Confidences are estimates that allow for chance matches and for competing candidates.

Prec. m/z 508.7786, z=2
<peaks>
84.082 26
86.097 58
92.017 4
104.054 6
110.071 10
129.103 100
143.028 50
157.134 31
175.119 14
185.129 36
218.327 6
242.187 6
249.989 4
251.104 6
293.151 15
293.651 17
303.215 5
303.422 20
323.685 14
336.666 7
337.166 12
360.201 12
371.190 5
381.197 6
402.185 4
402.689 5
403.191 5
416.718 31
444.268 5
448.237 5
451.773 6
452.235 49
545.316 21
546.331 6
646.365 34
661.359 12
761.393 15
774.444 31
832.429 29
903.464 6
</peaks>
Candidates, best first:
1. LAADTGKGGAR - 99%
Modified residues: none | Monoisotopic mass: 1015.5411 Da | Mass error: +1.6 ppm | Cleavages seen: 7 of 10 | Protein match: ADP/ATP translocase (Dvir\GJ15782, B4M9X6) | Species: Drosophila virilis
Annotation:
* 86.097 = Imm-L/I
* 452.235 = y10^2
* 185.129 = b2
* 646.365 = y7
* 416.718 = y9^2
* 157.134 = a2
* 832.429 = y9
* 84.082 = Imm-K-NH3
* 545.316 = y6
* 761.393 = y8
* 323.685 = y7^2
* 175.119 = y1
* 360.201 = y4
* 903.464 = y10
* 381.197 = y8^2
* 371.190 = b4

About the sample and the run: The analysed material came from Drosophila virilis. Sample conditions: treatment: FLAG pull-down of MSL2vir-FLAG; extract: anti-FLAG affinity purification, on-bead tryptic digest. Protein cleavage by trypsin. Instrument used: Q Exactive HF. Fragmentation used: HCD.